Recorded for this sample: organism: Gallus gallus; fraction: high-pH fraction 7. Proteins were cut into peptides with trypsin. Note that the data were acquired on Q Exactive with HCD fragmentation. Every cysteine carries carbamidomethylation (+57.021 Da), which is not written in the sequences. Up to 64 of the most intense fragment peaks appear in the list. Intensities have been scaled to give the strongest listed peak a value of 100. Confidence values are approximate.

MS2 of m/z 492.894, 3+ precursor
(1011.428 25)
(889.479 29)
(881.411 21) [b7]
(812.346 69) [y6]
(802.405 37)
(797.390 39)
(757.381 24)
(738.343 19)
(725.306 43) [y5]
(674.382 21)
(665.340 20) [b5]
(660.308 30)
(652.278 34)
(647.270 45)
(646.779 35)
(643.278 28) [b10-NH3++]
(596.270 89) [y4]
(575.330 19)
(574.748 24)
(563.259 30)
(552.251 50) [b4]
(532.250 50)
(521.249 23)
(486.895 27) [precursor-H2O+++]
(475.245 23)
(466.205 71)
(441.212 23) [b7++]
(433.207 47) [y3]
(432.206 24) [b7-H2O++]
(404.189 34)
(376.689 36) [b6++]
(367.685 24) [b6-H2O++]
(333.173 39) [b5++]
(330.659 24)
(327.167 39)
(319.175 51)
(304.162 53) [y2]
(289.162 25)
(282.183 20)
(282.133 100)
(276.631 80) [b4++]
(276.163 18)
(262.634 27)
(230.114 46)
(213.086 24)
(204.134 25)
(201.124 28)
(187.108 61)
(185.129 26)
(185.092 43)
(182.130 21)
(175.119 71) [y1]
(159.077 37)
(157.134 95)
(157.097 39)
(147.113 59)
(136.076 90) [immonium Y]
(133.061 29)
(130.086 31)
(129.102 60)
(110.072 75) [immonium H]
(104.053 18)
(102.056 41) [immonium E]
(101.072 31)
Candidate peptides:
1. HREELSEYEER (99%)
Mods: none
Theoretical neutral mass: 1475.6641 Da
Intensity explained: 37%
Bond coverage: 7 of 10
Species: Gallus gallus